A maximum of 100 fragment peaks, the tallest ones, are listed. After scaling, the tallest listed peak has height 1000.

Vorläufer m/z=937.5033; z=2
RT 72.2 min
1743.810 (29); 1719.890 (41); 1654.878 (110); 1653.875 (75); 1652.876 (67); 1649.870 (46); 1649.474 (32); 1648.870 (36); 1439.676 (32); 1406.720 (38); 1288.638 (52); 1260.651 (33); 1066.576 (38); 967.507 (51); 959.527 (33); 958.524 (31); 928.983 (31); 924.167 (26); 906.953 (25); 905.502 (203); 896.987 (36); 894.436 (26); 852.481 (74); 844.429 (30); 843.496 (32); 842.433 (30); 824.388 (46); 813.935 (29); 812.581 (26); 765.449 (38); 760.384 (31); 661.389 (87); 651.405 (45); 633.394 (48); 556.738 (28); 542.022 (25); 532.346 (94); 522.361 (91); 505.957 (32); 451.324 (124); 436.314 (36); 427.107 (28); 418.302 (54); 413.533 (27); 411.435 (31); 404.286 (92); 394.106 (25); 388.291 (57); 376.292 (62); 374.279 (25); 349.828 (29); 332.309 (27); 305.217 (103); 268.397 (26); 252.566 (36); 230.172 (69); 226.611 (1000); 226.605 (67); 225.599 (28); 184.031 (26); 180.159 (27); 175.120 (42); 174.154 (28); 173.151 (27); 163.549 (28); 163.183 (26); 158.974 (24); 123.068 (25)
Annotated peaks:
ion	m/z
y1	451.324
y2	522.361
y3	651.405
y4	765.449
y5	852.481
y6	967.507
y7	1066.576
b1	404.286
b2	532.346
b3	661.389
y10-CH4SO	1406.720
b5-CH4SO	843.496
b6-CH4SO	958.524
b9-CH4SO	1288.638
a1	376.292
a3	633.394
parent-CH4SO++	905.502
parent-NH3++	928.983
cleaved tag	305.217
b6-CH4SO isotope	959.527
Proposed peptides: {"(tmtpro)-VQEM(ox)VDSNEAK(tmtpro)": "very strong"}
Modifications: a TMTpro tag on the N-terminus, oxidation on M4 and a TMTpro tag on K11
Monoisotopic mass: 1872.9748 Da
Precursor mass error: +9.2 ppm
Explained intensity: 34%
Cleavages seen: 10 of 10
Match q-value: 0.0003
Protein: GTPase-activating protein and VPS9 domain-containing protein 1 (Gapvd1, Q6PAR5)
Location: 247-257
Organism: Mus musculus
Order taken from the database: none

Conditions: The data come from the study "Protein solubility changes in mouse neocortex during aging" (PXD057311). Organism(s): Mus musculus. Neocortex tissue fractions run on short gels, in-gel trypsin digestion, TMT 18-plex labelling, pooling, basic pH reverse phase fractionation, nano C18 LC-MS/MS (90 min gradient) in data-dependent HCD mode on an Orbitrap. Sample conditions: run type: fraction series; material: neocortex; fraction: basic pH fraction 54. Enzyme used for proteolysis: trypsin. These are HCD spectra acquired on Orbitrap Exploris 480.